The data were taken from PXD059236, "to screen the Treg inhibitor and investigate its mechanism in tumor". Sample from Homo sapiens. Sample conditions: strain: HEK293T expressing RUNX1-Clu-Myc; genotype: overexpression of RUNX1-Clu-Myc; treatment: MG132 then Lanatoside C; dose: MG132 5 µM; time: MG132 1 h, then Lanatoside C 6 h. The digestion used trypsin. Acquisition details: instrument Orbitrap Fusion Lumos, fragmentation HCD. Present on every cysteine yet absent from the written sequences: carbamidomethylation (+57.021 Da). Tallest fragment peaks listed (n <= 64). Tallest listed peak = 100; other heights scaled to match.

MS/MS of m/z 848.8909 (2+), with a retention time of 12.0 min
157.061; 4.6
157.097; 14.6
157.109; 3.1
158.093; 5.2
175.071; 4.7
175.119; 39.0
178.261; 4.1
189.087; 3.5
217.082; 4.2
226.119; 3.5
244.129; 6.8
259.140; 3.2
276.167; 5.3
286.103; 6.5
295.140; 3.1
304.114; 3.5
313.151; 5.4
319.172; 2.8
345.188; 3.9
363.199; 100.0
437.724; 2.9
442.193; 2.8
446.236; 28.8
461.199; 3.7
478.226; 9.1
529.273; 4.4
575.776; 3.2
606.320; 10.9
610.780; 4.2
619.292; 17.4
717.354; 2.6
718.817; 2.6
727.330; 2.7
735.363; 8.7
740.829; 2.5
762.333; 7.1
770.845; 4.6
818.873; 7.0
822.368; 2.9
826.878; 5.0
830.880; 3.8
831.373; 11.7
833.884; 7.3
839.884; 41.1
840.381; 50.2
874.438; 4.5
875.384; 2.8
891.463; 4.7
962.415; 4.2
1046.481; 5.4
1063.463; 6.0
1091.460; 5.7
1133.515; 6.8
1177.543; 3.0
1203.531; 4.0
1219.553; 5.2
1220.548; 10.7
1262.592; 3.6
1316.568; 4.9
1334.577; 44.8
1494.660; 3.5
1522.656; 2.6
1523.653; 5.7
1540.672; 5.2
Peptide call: GVSSESSGDREKDSTR
Estimated confidence: very high
PTMs: none | Theoretical neutral mass: 1695.7660 Da | Cleavages seen: 11 of 15 | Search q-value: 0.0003 | From protein: Splicing factor 3B subunit 2 (SF3B2, Q13435) | Protein's organism: Homo sapiens
Peak assignments:
y3	363.199
prec-NH3++	840.381
b13	1334.577
prec-H2O++	839.884
y1	175.119
y11++	619.292
b2	157.097
y5	606.320
y11-NH3	1220.548
y4	478.226
y6	735.363
y14-NH3++	762.333
y10-NH3	1133.515
b3	244.129
internal SSE-H2O	286.103
a11	1063.463
y14-NH3	1523.653
b11	1091.460
y9-NH3	1046.481
b4-H2O	313.151
y2	276.167
y14	1540.672
b12	1219.553
y1-NH3	158.093
b13-H2O	1316.568
y7	891.463
internal SS	175.071
internal SS-H2O	157.061
y14++	770.845
y7-NH3	874.438
internal DREK	529.273
b10	962.415
y11-NH3++	610.780
internal SE	217.082
y3-H2O	345.188
y4-NH3	461.199
a15	1494.660
b3-H2O	226.119
internal ST	189.087
internal SSE	304.114
y10++	575.776
y2-NH3	259.140
y1-H2O	157.109
b5-H2O	442.193
y13++	727.330
b15	1522.656
y6-H2O	717.354
y13-NH3++	718.817